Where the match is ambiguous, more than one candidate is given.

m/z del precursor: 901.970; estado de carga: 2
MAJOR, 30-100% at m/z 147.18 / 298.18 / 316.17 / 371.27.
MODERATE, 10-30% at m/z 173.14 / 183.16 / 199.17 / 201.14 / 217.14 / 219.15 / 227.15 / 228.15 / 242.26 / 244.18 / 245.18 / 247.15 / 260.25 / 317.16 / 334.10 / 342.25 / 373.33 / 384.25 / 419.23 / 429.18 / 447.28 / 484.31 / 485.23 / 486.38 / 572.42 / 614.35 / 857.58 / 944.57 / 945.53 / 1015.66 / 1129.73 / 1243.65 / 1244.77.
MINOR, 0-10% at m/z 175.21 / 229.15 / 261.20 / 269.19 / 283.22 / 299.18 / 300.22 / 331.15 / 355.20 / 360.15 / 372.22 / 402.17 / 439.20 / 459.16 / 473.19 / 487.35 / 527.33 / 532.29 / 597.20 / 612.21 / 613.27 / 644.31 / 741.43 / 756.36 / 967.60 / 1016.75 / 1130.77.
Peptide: LSDMLNNASNEQLLIK (99%)
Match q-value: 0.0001
Source protein: Uncharacterized protein LOC113219417 (LOC113219417, A0A7M7MXG2)
Taxon: Apis mellifera
Measured neutral mass: 1801.925 Da
Annotated peaks: 316.17 b3+ | 298.18 b3-H2O+ | 147.18 y1+ | 373.33 y3+ | 486.38 y4+ | 201.14 b2+ | 260.25 y2+ | 944.57 y8+ | 1015.66 y9+ | 1243.65 y11+ | 1244.77 y11+ 13C | 447.28 b4+ | 614.35 y5+ | 183.16 b2-H2O+ | 429.18 b4-H2O+ | 857.58 y7+ | 945.53 y8+ 13C | 419.23 a4+ | 242.26 y2-H2O+ | 173.14 a2+ | 1129.73 y10+ | 487.35 y4+ 13C | 1016.75 y9+ 13C | 355.20 y3-H2O+ | 1130.77 y10+ 13C | 532.29 a5+

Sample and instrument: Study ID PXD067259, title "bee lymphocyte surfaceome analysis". Sample: Apis mellifera. The proteins were cleaved with trypsin. These are HCD spectra acquired on Orbitrap Exploris 240. The fragment scans are low resolution (about ±0.5 m/z).